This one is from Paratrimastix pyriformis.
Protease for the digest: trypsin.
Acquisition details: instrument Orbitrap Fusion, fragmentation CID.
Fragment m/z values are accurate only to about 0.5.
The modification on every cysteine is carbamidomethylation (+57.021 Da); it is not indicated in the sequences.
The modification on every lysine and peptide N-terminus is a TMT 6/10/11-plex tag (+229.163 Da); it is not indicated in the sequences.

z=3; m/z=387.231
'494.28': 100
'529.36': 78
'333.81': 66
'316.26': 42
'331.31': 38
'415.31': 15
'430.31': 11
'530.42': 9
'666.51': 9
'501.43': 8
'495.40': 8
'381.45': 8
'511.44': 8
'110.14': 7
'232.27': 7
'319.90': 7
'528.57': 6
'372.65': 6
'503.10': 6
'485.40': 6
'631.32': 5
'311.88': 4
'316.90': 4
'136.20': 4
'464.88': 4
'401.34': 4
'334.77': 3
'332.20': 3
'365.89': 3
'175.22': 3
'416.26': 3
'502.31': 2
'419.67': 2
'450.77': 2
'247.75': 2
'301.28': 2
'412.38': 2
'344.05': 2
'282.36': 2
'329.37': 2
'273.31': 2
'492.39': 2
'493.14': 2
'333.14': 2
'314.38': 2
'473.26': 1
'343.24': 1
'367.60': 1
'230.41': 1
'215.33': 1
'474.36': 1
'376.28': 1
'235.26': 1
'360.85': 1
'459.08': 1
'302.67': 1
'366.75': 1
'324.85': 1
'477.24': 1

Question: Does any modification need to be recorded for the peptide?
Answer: No, none.

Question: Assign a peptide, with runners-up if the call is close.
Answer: VTVHYVGR
Assignment confidence: 0.99
Other contenders: none

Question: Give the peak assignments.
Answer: 110.14 -> imm(H); 136.20 -> imm(Y); 175.22 -> y1; 232.27 -> y2; 247.75 -> y4²⁺; 301.28 -> a1; 316.26 -> y5²⁺; 331.31 -> y3; 333.81 -> b4²⁺; 365.89 -> y6²⁺; 381.45 -> precursor-H2O³⁺; 412.38 -> b2-H2O; 415.31 -> b5²⁺; 430.31 -> b2; 464.88 -> b6²⁺; 494.28 -> y4; 495.40 -> y4 isotope; 501.43 -> a3; 511.44 -> b3-H2O; 529.36 -> b3; 530.42 -> b3 isotope; 631.32 -> y5; 666.51 -> b4

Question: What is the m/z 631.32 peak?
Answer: m/z 631.32 is identified as y5, representing the last 5 residues (HYVGR), charge 1+.

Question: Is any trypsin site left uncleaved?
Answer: Zero.

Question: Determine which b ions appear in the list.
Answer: b2, b3, b4, b5 and b6.

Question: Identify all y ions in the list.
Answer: y1, y2, y3, y4, y5 and y6.